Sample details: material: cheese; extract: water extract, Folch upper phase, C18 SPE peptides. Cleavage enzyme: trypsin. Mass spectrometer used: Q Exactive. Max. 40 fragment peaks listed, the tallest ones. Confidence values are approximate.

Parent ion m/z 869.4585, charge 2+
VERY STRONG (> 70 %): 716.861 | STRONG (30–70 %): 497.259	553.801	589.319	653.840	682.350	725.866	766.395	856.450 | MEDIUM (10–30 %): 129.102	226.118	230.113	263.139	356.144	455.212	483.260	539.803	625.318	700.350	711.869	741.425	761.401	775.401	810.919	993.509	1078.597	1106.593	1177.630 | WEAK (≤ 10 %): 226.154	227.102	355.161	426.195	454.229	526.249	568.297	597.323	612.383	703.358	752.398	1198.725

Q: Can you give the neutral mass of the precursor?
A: Taking the proton mass 1.00728 off the m/z and then multiplying by 2 gives 1736.902 Da.

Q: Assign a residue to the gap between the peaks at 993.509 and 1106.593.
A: The separation is 113.084, consistent with leucine or isoleucine (L/I) at residue mass 113.084.

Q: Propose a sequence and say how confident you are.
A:
  GRVSLVEDHIAEGSVAV [99%]

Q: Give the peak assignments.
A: b6 (612.383), b7 (741.425), b8 (856.450), b9 (993.509), b9++ (497.259), b10 (1106.593), b10++ (553.801), b11 (1177.630), b11++ (589.319), b12++ (653.840), b13++ (682.350), b14++ (725.866), b15++ (775.401), b16++ (810.919), b14-H2O++ (716.861), b15-H2O++ (766.395), a10 (1078.597)